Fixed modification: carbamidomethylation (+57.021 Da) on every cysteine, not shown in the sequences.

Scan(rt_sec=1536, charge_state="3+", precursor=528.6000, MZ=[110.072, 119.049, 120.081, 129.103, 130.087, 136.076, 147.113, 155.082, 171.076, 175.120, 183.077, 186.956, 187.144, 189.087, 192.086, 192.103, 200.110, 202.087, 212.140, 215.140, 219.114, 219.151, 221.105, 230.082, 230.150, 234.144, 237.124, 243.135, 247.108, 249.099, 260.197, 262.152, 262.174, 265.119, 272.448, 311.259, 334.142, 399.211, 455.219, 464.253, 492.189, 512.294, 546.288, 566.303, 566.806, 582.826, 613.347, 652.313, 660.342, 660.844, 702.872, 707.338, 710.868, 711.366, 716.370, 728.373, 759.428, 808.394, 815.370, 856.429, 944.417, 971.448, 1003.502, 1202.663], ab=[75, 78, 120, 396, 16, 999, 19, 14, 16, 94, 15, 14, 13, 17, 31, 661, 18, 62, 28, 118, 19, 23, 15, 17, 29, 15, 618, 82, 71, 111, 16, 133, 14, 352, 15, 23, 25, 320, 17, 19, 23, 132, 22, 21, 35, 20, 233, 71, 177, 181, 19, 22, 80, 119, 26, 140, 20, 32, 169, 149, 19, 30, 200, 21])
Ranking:
#1 YTSTKFQDTLHSR (very high)
Formula: C69H106N20O23
Calculated monoisotopic mass: 1582.7740 Da
Mass error: +2.6 ppm
Source protein: Bone morphogenetic protein 1 (BMP1, P13497)
Location: 973-985
Measured neutral mass: 1582.778 Da
Order not shown by the fragments: S3-T4
Explained peaks:
| m/z | ion |
|---|---|
| 110.07 | imm(H) |
| 120.08 | imm(F) |
| 136.08 | imm(Y) |
| 171.08 | internal TS-H2O |
| 175.12 | y1 |
| 187.14 | internal TL-CO |
| 189.09 | internal TS |
| 200.11 | y3 2+ |
| 212.14 | internal TK-H2O |
| 215.14 | internal TL |
| 230.15 | internal TK |
| 237.12 | a2 |
| 247.11 | b2-H2O |
| 262.15 | y2 |
| 265.12 | b2 |
| 334.14 | b3-H2O |
| 399.21 | y3 |
| 464.25 | internal STKF |
| 512.29 | y4 |
| 566.30 | y9 2+ |
| 613.35 | y5 |
| 660.34 | y11 2+ |
| 660.84 | y11 2+ 13C |
| 710.87 | y12 2+ |
| 711.37 | y12 2+ 13C |
| 728.37 | b6 |
| 856.43 | b7 |
| 971.45 | b8 |
| 1003.50 | y8 |

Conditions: The sample was sourced from Homo sapiens. The enzyme used for digestion was trypsin. Spectra were acquired by HCD fragmentation.